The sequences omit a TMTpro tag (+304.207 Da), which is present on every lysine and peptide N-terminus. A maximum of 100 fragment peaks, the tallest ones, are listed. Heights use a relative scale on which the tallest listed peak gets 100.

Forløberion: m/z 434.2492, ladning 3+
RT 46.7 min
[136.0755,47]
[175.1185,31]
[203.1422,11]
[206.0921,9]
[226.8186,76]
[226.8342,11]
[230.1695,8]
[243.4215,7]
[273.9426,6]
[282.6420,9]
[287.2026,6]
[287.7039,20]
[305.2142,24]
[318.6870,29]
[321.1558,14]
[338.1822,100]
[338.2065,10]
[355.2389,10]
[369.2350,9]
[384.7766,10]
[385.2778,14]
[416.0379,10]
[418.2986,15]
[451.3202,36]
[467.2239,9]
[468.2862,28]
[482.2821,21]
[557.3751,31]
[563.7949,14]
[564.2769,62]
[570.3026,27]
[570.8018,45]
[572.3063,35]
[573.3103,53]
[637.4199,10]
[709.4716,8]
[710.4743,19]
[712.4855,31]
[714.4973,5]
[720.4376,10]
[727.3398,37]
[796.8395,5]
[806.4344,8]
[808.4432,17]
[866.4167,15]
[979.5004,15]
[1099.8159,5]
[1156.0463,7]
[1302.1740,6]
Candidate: LRYPEYR (confidence 99%)
Elemental formula: C54[13C]7H94N14[15N]2O15 | Mass error: -0.2 ppm | Backbone bonds with an ion: 6 of 6 | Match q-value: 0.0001
Interpreted peaks:
* 136.0755 = Imm-Y
* 175.1185 = y1
* 282.6420 = y4^2
* 287.7039 = b2^2
* 305.2142 = tag ion
* 321.1558 = y2-NH3
* 338.1822 = y2
* 369.2350 = b3^2
* 418.2986 = b1
* 467.2239 = y3
* 482.2821 = b5^2
* 557.3751 = b2-NH3
* 564.2769 = y4
* 709.4716 = a3
* 720.4376 = b3-NH3
* 727.3398 = y5
* 866.4167 = y6-NH3

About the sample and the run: Proteolytic enzyme: trypsin. The mass spectrometer used for acquisition was Orbitrap Fusion Lumos.